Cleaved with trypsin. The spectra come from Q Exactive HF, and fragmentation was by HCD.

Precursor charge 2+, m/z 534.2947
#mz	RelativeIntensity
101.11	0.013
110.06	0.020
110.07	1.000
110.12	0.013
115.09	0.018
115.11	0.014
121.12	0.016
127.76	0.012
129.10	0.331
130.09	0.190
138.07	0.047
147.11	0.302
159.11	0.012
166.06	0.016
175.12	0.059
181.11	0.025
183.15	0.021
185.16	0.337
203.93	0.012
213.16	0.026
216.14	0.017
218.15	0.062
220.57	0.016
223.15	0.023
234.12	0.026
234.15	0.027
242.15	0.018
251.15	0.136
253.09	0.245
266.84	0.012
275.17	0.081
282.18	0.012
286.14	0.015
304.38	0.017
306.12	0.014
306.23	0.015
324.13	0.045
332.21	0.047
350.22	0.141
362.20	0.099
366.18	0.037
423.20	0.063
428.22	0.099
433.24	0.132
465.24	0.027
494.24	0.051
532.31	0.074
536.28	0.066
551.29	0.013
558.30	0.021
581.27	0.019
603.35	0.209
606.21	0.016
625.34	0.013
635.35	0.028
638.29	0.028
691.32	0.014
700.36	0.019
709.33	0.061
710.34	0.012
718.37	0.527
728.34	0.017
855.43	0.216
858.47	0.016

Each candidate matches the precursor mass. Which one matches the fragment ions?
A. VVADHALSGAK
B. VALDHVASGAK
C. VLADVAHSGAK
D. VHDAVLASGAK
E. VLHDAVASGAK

Option E, VLHDAVASGAK. How many b and y ions does each candidate match? 4 for A, 8 for B, 7 for C, 7 for D and 15 for E.

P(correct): 99%
Fragment annotation: imm(K) at 101.11 | imm(H) at 110.07 | y1-H2O at 129.10 | y1-NH3 at 130.09 | y1 at 147.11 | a2 at 185.16 | b2 at 213.16 | y2 at 218.15 | int LH-CO at 223.15 | int AVA at 242.15 | int LH at 251.15 | int HD at 253.09 | y3 at 275.17 | int DAV at 286.14 | int HDA at 324.13 | b3-H2O at 332.21 | b3 at 350.22 | y4 at 362.20 | int LHD at 366.18 | int HDAV at 423.20 | y9++ at 428.22 | y5 at 433.24 | b4 at 465.24 | y6 at 532.31 | b5 at 536.28 | y7 at 603.35 | b6 at 635.35 | y8-H2O at 700.36 | y8 at 718.37 | y9 at 855.43